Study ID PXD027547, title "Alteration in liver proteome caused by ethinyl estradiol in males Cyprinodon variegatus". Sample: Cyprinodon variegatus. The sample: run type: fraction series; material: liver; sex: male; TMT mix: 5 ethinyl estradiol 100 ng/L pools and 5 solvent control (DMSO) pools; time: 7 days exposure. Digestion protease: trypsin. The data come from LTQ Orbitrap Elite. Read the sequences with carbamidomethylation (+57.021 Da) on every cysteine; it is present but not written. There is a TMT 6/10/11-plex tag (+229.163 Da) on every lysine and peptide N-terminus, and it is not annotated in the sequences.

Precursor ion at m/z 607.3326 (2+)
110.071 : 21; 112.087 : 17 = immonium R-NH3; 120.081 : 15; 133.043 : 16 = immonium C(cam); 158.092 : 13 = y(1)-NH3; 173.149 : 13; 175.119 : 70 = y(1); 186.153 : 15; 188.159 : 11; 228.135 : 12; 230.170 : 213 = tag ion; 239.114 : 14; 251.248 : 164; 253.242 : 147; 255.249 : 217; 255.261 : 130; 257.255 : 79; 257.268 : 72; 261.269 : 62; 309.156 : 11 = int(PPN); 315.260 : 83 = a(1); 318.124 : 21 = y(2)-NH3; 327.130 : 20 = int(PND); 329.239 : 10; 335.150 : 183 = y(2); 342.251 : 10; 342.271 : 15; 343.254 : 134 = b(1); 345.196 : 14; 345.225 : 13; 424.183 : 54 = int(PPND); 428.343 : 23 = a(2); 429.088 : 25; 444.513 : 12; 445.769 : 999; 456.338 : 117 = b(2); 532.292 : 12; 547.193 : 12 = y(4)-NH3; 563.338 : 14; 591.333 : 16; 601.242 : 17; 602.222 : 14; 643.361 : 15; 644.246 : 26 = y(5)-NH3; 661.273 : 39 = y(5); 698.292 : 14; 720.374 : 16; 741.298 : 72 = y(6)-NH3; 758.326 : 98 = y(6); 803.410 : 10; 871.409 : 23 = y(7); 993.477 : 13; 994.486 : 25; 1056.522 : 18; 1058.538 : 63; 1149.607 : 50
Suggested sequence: LLPPNDCR
How sure: 99%
Modified residues: only the fixed ones | Monoisotopic mass: 1212.6488 Da | Error: +1.5 ppm | Explained intensity: 35% | Backbone bonds with an ion: 5 of 7 | Source protein: Cofilin 2 (muscle) (A0A3Q2CLJ7) | Protein's organism: Cyprinodon variegatus